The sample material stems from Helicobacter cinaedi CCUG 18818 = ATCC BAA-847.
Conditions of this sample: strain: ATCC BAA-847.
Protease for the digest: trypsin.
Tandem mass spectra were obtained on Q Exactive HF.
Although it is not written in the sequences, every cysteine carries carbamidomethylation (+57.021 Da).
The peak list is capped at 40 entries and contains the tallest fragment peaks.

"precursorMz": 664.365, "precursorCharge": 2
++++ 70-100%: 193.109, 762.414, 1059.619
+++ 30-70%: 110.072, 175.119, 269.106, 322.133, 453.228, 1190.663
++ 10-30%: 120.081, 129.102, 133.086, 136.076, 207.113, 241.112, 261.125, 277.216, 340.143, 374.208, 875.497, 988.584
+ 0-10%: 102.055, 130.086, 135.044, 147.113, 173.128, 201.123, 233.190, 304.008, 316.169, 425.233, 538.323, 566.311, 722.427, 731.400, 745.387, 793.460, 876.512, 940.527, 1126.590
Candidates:
- HMALIPYIVDR - 99%
Elemental formula: C61H98N16O15S | Calculated mass: 1326.7118 Da | Matched intensity: 72% | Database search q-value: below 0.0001
Fragment assignments: 1059.619: y9; 762.414: y6; 110.072: H immonium; 269.106: b2; 175.119: y1; 1190.663: y10; 322.133: b3-H2O; 453.228: b4; 988.584: y8; 340.143: b3; 875.497: y7; 241.112: a2; 136.076: Y immonium; 261.125: PY internal; 374.208: IPY internal; 566.311: b5; 745.387: y6-NH3; 316.169: MAL internal; 425.233: a4